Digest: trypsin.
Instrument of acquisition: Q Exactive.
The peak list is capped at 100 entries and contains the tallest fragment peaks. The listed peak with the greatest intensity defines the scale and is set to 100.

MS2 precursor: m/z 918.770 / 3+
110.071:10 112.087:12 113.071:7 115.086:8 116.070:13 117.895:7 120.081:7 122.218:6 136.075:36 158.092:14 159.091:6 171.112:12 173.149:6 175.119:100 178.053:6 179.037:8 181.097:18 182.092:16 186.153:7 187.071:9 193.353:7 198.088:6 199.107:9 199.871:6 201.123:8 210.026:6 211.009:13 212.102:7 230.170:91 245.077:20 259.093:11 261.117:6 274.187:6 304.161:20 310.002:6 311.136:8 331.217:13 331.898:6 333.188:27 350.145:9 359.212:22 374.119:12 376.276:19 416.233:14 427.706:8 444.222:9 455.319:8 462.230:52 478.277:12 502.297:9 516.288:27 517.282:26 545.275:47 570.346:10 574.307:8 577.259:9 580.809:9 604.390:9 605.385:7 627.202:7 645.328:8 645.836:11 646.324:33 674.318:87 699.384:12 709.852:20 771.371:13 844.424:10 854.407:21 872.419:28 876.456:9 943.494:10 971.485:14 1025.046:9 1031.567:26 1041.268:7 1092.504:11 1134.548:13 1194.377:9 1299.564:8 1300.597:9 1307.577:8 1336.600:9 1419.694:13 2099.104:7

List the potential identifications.
(+229.16)-EGEEPTVYSDEEEPK(+229.16)DESAR (99%)

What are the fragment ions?
imm(R-NH3) (112.087) | imm(Y) (136.075) | y1-NH3 (158.092) | int PT-CO (171.112) | y1 (175.119) | int PT-H2O (181.097) | int GE (187.071) | int PT (199.107) | int TV (201.123) | tag ion (230.170) | int DE (245.077) | int EE (259.093) | a1 (331.217) | y3 (333.188) | b1 (359.212) | int DEE (374.119) | b2 (416.233) | y4-H2O (444.222) | int PK(+229.16) (455.319) | y4 (462.230) | y7++ (516.288) | a3 (517.282) | b3 (545.275) | int PK(+229.16)D (570.346) | y5 (577.259) | y8++ (580.809) | y9++ (645.328) | y9++ isotope (645.836) | a4 (646.324) | b4 (674.318) | int EPK(+229.16)D (699.384) | y10++ (709.852) | b5 (771.371) | a6 (844.424) | b6-H2O (854.407) | b6 (872.419) | a7 (943.494) | b7 (971.485) | y7 (1031.567) | b8 (1134.548) | b10 (1336.600)